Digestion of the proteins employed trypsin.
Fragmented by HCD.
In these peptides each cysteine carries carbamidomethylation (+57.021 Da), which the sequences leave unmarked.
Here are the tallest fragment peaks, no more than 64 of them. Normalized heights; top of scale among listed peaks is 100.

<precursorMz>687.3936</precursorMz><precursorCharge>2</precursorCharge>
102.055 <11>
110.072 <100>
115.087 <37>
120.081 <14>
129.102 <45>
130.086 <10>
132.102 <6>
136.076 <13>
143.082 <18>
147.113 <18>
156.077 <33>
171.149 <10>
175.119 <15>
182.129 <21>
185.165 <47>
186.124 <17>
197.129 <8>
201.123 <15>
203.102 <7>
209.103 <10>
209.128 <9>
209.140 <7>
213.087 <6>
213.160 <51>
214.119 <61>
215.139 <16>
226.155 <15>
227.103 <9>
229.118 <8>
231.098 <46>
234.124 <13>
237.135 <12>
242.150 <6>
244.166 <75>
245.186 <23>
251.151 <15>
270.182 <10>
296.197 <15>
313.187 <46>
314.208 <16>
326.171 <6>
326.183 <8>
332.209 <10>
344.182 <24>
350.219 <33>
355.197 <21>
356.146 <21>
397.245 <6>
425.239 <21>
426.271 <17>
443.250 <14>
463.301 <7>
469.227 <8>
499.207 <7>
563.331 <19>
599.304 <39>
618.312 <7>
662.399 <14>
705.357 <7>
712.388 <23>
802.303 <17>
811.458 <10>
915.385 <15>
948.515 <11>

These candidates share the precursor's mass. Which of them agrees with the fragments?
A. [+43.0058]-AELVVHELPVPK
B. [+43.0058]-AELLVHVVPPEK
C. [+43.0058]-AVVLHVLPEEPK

C fits best.

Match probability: 99%
Annotated peaks:
102.06 → immonium E
110.07 → immonium H
129.10 → y_1-18
130.09 → y_1-17
147.11 → y_1
186.12 → a_2
214.12 → b_2
226.16 → y_2-18
244.17 → y_2
313.19 → b_3
350.22 → internal-VLH
355.20 → y_3-18
356.15 → internal-PEE
426.27 → b_4
463.30 → internal-LHVL
469.23 → internal-LPEE
563.33 → b_5
599.30 → y_5
662.40 → b_6
712.39 → y_6
811.46 → y_7
948.52 → y_8